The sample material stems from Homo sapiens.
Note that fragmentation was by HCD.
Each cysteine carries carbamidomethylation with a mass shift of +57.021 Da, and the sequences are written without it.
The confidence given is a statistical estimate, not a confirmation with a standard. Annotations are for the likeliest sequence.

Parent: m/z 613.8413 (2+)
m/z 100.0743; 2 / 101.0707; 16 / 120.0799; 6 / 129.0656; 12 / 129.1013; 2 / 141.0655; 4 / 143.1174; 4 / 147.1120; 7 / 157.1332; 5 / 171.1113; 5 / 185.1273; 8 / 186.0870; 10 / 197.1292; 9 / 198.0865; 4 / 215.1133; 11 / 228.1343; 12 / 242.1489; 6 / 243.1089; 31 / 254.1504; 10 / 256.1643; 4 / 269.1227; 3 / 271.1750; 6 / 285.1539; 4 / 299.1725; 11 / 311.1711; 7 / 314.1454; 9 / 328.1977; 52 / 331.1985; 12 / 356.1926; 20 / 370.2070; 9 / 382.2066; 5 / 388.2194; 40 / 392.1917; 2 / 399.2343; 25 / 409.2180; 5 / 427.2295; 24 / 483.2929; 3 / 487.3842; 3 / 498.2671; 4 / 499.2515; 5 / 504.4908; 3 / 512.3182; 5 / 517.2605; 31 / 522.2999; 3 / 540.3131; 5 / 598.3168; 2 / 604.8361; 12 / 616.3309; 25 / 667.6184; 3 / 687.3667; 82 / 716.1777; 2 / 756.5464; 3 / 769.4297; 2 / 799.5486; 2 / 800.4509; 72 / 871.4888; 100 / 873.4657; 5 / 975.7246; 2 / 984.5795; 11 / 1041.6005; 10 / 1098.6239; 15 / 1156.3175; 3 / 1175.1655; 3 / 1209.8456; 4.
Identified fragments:
- y1, 147.1120
- y3, 331.1985
- y4, 388.2194
- y5, 517.2605
- y6, 616.3309
- y7, 687.3667
- y8, 800.4509
- y9, 871.4888
- y10, 984.5795
- y11, 1041.6005
- y12, 1098.6239
- b2, 129.0656
- b3, 186.0870
- b4, 243.1089
- b5, 356.1926
- b6, 427.2295
- b7, 540.3131
- y1-H2O, 129.1013
- y4-H2O, 370.2070
- y5-H2O, 499.2515
- y6-H2O, 598.3168
- b6-H2O, 409.2180
- b7-H2O, 522.2999
- a2, 101.0707
- a4, 215.1133
- a5, 328.1977
- a6, 399.2343
- a7, 512.3182
- parent-H2O 2+, 604.8361
- int GL-CO, 143.1174
- int LA-CO, 157.1332
- int GL, 171.1113
- int LA, 185.1273
- int GGL, 228.1343
- int GLA, 242.1489
- int AIA, 256.1643
- int AGGL, 299.1725
Proposed sequence: GAGGLAIAVEGPSK
Reliability: 99%
Modifications: none; Chemical formula: C53H91N15O18; Calculated monoisotopic mass: 1225.6667 Da; Intensity explained: 86%; Organism: Homo sapiens; Precursor neutral mass: 1225.668 Da; Stretches of unproven order: G1-A2, P12-S13